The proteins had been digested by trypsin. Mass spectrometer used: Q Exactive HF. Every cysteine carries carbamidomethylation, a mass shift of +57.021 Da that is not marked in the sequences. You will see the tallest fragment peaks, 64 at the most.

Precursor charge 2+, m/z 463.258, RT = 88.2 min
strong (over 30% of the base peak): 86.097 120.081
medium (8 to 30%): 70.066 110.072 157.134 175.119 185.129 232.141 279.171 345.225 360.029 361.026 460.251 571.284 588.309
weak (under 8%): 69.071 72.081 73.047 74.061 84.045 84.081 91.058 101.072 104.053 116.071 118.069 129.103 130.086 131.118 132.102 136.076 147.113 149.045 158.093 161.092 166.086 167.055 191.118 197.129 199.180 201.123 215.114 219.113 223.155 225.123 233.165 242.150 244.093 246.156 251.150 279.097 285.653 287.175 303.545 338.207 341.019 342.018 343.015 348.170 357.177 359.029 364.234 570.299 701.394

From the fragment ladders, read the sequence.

The neutral mass of the precursor (m/z 463.258, 2+) is 924.501 Da.

We read the y series from the C-terminus, starting from water plus a proton (19.018):
y1 175.119: +156.101 = R
y2 232.141: +57.022 = G
y3 345.225: +113.084 = L/I
y4 460.251: +115.026 = D
y5 588.309: +128.058 = Q
y6 701.394: +113.085 = L/I
From the final y ion to the whole peptide (MH+): 224.11 = a stretch of undetermined residues

Series: b; read from: N-terminus; start: a proton (1.007):
b(n) 225.123: +224.116 = a stretch of undetermined residues
b(n) 338.207: +113.084 = L/I

These steps get as far as [gap 224.116]LQDLGR, leaving the gaps open. I and L are not distinguished.

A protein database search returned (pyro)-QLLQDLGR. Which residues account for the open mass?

(pyro)-QL accounts for the 224.116 gap (calc. 224.116).
The peptide's calculated mass is 924.503 Da.

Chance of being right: 99%
Marked peaks: a1 84.045, L/I immonium 86.097, Q immonium 101.072, y1-17 158.093, y1 175.119, a2 197.129, y2-17 215.114, b2 225.123, y2 232.141, int LQ 242.150, int QD 244.093, y5-18^2+ 285.653, b3 338.207, y3 345.225, int LQD 357.177, y4 460.251, y5-18 570.299, y5-17 571.284, y5 588.309, y6 701.394